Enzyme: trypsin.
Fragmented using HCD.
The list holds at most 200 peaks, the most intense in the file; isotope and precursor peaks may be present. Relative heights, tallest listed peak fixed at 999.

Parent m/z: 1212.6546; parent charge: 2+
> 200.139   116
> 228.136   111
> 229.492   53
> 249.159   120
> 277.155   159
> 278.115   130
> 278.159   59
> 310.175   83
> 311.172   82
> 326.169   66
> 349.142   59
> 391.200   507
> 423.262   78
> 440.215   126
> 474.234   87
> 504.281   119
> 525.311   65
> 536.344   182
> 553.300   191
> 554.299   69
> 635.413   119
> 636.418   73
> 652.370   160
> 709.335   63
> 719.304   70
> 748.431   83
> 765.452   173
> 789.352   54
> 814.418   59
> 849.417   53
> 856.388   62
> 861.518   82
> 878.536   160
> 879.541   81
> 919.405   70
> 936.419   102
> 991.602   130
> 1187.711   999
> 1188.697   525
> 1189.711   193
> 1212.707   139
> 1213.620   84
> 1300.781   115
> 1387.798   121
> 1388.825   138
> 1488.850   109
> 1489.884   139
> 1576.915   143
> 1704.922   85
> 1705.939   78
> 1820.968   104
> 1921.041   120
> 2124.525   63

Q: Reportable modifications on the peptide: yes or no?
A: Modifications to report: none.

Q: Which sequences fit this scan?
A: IYNLTDESTSIPVENIVLLYK
Reliability: very strong

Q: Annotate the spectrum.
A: y2 (310.175) | y3 (423.262) | y4 (536.344) | y5 (635.413) | y8 (991.602) | y10 (1187.711) | y11 (1300.781) | y12 (1387.798) | y13 (1488.850) | y15 (1704.922) | y17 (1921.041) | b2 (277.155) | b3 (391.200) | b4 (504.281) | b8 (936.419) | b8-NH3 (919.405) | a2 (249.159) | int(NL-CO) (200.139) | int(NL) (228.136) | int(YN) (278.115) | int(PVE) (326.169) | int(PVEN) (440.215) | int(PVENI) (553.300) | int(PVENIV) (652.370) | b2 isotope (278.159) | int(PVENI) isotope (554.299) | y5 isotope (636.418) | y15 isotope (1705.939)

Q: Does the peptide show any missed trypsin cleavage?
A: No site was missed.

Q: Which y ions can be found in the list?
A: y2, y3, y4, y5, y8, y10, y11, y12, y13, y15 and y17.